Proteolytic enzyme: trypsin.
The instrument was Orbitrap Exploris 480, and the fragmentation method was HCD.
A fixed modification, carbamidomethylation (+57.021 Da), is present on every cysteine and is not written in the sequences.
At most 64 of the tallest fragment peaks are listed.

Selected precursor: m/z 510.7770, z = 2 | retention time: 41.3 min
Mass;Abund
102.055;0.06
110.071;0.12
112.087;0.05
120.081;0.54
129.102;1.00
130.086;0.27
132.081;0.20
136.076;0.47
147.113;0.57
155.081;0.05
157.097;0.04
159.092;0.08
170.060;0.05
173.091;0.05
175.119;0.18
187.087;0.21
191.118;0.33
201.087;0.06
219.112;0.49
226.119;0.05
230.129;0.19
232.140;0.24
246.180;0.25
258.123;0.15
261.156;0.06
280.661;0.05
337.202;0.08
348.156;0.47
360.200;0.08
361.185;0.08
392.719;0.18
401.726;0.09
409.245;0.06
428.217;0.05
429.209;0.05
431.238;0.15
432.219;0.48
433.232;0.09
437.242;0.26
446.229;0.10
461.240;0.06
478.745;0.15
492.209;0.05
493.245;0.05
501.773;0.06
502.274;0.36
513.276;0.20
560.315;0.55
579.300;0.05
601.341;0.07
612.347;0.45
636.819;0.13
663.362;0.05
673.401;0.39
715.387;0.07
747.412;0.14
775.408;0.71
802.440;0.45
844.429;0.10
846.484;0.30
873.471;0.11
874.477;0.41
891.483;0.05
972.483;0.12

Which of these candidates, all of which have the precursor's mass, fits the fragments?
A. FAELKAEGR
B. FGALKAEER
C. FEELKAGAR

A, sequence FAELKAEGR.

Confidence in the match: 99%
Assigned peaks: 102.06: immonium E, 112.09: immonium R-NH3, 120.08: immonium F, 173.09: int. AE-CO, 175.12: y1, 191.12: a2, 201.09: int. AE, 219.11: b2, 232.14: y2, 280.66: y5^2, 337.20: y6^2, 348.16: b3, 361.19: y3, 392.72: y7-H2O^2, 401.73: y7^2, 432.22: y4, 437.24: y8^2, 461.24: b4, 501.77: p-H2O^2, 560.32: y5, 673.40: y6, 802.44: y7, 873.47: y8